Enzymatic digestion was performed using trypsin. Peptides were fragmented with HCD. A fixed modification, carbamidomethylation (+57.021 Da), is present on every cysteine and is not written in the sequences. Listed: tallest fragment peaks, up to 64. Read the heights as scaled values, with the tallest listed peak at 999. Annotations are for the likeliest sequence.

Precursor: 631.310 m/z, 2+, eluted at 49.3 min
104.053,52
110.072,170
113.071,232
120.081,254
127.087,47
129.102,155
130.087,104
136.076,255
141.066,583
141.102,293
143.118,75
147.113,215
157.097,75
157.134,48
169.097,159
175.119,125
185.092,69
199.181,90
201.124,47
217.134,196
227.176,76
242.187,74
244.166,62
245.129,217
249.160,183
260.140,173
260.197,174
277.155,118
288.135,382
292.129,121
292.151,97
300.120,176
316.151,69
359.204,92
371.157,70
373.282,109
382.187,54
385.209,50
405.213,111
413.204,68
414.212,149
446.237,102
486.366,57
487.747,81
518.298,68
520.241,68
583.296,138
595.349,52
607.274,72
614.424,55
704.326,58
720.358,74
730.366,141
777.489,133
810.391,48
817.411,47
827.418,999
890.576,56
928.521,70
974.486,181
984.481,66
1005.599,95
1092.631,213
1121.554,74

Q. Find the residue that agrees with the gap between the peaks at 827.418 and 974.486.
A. It works out to 147.068, which fits phenylalanine (F) (residue mass 147.068).

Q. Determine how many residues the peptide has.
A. Length: 10 residues.

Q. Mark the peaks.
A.
175.119 → y_1
359.204 → y_3
446.237 → y_4
583.296 → y_5
292.151 → y_5(2+)
730.366 → y_6
827.418 → y_7
414.212 → y_7(2+)
974.486 → y_8
487.747 → y_8(2+)
1121.554 → y_9
141.066 → b_1
288.135 → b_2
810.391 → y_7-17
113.071 → a_1
260.140 → a_2
157.097 → internal-SP-28
185.092 → internal-SP
217.134 → internal-FP-28
245.129 → internal-FP
382.187 → internal-PFH
110.072 → Imm-H
120.081 → Imm-F

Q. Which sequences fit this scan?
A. (+43.01)-PFFPFHSPSR
Probability correct: 99%
Other possibilities: n/a

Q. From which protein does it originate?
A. Alpha-crystallin B chain (CRYAB, P02511), residues 13 to 22.

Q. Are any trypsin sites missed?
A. There are none.